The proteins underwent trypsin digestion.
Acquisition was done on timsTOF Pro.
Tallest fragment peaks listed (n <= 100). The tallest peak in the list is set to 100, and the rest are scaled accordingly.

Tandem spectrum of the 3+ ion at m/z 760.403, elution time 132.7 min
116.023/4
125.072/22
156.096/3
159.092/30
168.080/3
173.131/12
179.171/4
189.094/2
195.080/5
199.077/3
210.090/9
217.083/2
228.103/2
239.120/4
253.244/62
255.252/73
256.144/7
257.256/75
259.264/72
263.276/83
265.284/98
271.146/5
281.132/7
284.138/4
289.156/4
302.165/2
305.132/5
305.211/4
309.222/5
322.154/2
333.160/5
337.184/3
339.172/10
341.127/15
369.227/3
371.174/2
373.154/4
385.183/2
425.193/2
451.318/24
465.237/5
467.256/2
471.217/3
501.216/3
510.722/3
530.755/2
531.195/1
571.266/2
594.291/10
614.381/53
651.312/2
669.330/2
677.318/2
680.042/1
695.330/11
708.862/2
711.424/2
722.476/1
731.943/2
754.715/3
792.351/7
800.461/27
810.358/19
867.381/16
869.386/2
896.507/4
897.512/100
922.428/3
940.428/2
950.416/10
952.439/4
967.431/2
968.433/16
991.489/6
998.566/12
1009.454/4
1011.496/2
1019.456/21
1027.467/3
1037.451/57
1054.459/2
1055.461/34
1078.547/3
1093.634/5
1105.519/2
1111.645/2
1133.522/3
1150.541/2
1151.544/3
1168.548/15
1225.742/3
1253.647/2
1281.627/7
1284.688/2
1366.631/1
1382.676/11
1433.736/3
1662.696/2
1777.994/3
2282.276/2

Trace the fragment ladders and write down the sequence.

The precursor sits at m/z 760.403 with charge 3+, so the neutral mass is 2278.187 Da.

Beginning at water plus a proton (19.018), read the y ions from the C-terminus:
y1 451.318: +432.300 = K(+304.21)
y2 614.381: +163.063 = Y
y3 800.461: +186.080 = W
y4 897.512: +97.051 = P
y5 998.566: +101.054 = T
y6 1111.645: +113.079 = L/I
Delta (MH+ - last y): 1167.55 = unidentified residues

Starting from a proton (1.007), the b series reads from the N-terminus:
b2 594.291: +593.284 = a gap (could be C(+57.02) + E, after taking off the terminal +304.21, in either order)
b3 695.330: +101.039 = T
b4 810.358: +115.028 = D
b5 867.381: +57.023 = G
b6 968.433: +101.052 = T
b7 1055.461: +87.028 = S
b8 1168.548: +113.087 = L/I
b9 1281.627: +113.079 = L/I
b10 1382.676: +101.049 = T

These steps get as far as <593.284>TDGTSLLTPWYK[TMTpro], leaving the gaps open. L is written for L/I.

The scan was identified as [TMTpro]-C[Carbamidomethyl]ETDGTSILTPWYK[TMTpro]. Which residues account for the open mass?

593.284 Da is [TMTpro]-C[Carbamidomethyl]E, whose residues add up to 593.280.
The peptide's calculated mass is 2278.180 Da.

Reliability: 0.99
Identified fragments:
- 159.092: imm W
- 305.211: whole tag
- 385.183: internal TPW
- 451.318: y1
- 594.291: b2
- 614.381: y2
- 677.318: b3-18
- 695.330: b3
- 792.351: b4-18
- 800.461: y3
- 810.358: b4
- 867.381: b5
- 897.512: y4
- 940.428: a6
- 950.416: b6-18
- 968.433: b6
- 998.566: y5
- 1027.467: a7
- 1037.451: b7-18
- 1055.461: b7
- 1093.634: y6-18
- 1111.645: y6
- 1150.541: b8-18
- 1151.544: b8-18 iso1
- 1168.548: b8
- 1281.627: b9
- 1382.676: b10